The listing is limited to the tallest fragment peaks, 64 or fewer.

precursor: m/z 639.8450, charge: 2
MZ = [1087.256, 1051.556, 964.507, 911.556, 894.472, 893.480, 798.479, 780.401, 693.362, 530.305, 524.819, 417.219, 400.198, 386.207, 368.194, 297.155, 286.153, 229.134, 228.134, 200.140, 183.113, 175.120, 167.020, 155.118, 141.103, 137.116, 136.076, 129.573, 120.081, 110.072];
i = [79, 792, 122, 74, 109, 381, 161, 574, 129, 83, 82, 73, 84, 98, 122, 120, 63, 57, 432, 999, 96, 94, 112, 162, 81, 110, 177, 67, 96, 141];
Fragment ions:
m/z 136.076: Y immonium
m/z 175.120: y1
m/z 200.140: a2
m/z 228.134: b2
m/z 286.153: y2-NH3
m/z 297.155: b3-H2O
m/z 368.194: b4-H2O
m/z 386.207: b4
m/z 400.198: y3-NH3
m/z 417.219: y3
m/z 530.305: y4
m/z 693.362: y5
m/z 780.401: y6
m/z 893.480: y7
m/z 964.507: y8
m/z 1051.556: y9
Candidates:
#1 NISAISYINQR | 99%
Elemental formula: C55H91N17O18
Calculated mass: 1277.6728 Da
Precursor error: +2.1 ppm
Source protein: RNA polymerase-associated protein RTF1 homolog (RTF1, Q92541)
Residues: 556-566
Observed mass: 1277.675 Da

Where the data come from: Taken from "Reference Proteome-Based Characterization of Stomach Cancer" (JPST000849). The sample was sourced from Homo sapiens. The sample: strain: SNU-1; material: cells; health: stomach cancer; fraction: fraction 7. The proteins were cleaved with trypsin. Mass spectrometer Q Exactive, fragmentation HCD.